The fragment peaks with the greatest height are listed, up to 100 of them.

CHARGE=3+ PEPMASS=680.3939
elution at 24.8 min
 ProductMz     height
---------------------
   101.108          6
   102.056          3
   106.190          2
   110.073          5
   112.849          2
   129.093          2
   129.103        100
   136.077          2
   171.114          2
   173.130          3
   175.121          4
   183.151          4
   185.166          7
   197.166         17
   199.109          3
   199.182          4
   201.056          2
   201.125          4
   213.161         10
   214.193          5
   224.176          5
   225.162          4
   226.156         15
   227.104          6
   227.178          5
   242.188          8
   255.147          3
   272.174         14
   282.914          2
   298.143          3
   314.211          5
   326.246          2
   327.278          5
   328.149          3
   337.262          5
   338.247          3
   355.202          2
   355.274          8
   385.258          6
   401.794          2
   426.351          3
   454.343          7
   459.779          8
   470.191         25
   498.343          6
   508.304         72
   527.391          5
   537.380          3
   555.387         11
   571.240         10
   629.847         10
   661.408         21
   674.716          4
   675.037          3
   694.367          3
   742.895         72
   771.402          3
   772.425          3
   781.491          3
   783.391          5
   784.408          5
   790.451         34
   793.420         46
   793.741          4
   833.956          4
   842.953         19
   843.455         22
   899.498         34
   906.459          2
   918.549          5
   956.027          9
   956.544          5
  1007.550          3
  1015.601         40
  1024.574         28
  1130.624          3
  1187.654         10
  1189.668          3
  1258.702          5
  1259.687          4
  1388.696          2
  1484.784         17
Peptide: KIIVTPEAGDPKEYLIPR
Confidence: confident
Mods: none
Cleavages seen: 16 of 17
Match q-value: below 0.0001
Observed mass: 2038.160 Da
Residues the ladder does not order: K1-I2
Peak annotations: 101.108 [a1]; 102.056 [immonium E]; 136.077 [immonium Y]; 171.114 [internal TP-CO]; 173.130 [internal VT-CO]; 175.121 [y1]; 185.166 [internal IV-CO]; 199.109 [internal TP]; 199.182 [internal II-CO]; 201.125 [internal VT]; 213.161 [internal IV]; 214.193 [a2]; 224.176 [b2-H2O]; 225.162 [b2-NH3]; 226.156 [internal PK]; 227.104 [internal PE]; 227.178 [internal II]; 242.188 [b2]; 255.147 [y2-NH3]; 272.174 [y2]; 298.143 [internal PEA]; 314.211 [internal IVT]; 326.246 [internal IIV]; 327.278 [a3]; 337.262 [b3-H2O]; 338.247 [b3-NH3]; 355.202 [internal PKE]; 355.274 [b3]; 385.258 [y3]; 454.343 [b4]; 459.779 [y7^2+]; 470.191 [internal PEAGD]; 498.343 [y4]; 508.304 [y8^2+]; 537.380 [b5-H2O]; 555.387 [b5]; 629.847 [y11^2+]; 661.408 [y5]; 674.716 [prec-NH3^3+]; 694.367 [y12^2+]; 742.895 [y13^2+]; 781.491 [b7]; 784.408 [y14-H2O^2+]; 790.451 [y6]; 793.420 [y14^2+]; 833.956 [y15-H2O^2+]; 842.953 [y15^2+]; 843.455 [y15^2+ iso1]; 899.498 [y16^2+]; 918.549 [y7]; 1007.550 [b10-NH3]; 1015.601 [y8]; 1024.574 [b10]; 1130.624 [y9]; 1187.654 [y10]; 1258.702 [y11]; 1484.784 [y13]

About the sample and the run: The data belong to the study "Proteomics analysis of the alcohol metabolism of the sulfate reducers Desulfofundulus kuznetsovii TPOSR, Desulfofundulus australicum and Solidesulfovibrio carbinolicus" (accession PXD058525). Conditions of this sample: material: cells; genotype: wild type; treatment: electron donor: ethanol; dose: 20 mM; medium: sulfate basal medium with cobalt and vitamin B12; time: mid-exponential phase. The protease used was trypsin. MS instrument: Orbitrap Exploris 480 | fragmentation: HCD.